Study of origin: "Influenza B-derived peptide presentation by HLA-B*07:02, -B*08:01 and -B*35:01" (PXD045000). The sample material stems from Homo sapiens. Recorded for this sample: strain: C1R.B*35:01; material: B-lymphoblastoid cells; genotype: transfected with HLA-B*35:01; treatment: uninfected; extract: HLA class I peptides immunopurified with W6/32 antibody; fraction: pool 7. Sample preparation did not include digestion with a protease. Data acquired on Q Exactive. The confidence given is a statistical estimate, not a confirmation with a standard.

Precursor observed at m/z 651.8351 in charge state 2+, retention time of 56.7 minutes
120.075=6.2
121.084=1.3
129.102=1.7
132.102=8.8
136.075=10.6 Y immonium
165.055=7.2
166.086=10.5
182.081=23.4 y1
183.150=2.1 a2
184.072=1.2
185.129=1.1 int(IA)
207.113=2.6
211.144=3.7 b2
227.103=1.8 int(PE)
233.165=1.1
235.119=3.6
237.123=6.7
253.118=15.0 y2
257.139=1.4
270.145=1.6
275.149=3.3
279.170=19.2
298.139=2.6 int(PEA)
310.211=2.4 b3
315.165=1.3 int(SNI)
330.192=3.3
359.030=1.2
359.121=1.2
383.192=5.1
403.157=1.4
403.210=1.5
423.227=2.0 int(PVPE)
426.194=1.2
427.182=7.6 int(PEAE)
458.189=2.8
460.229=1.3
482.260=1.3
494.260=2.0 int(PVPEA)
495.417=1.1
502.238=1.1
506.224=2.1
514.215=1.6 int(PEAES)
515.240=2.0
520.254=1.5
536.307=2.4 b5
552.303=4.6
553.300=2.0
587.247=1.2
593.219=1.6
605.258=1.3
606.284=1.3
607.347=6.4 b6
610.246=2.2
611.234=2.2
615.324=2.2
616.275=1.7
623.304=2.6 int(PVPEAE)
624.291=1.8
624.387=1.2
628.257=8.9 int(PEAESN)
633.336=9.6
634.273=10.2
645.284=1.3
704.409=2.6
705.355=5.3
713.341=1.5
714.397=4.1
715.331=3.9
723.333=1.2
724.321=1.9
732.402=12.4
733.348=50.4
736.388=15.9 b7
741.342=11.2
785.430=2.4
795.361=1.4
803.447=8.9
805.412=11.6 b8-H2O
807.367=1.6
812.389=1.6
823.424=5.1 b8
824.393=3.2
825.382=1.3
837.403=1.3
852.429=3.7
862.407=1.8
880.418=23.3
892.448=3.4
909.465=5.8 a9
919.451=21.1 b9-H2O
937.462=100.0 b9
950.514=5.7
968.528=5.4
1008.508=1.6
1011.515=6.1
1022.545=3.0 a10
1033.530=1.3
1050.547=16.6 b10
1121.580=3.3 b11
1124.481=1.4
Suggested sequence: IPVPEAESNIAY
Match confidence: 0.99
Other contenders: n/a
Molecular formula: C59H91N13O20; Calculated monoisotopic mass: 1301.6503 Da; Precursor mass error: +4.1 ppm; Matched intensity: 47%; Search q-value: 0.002; Taxon: Homo sapiens; Precursor neutral mass: 1301.656 Da; Order not fixed by the main ion series: I1-P2, P4-E5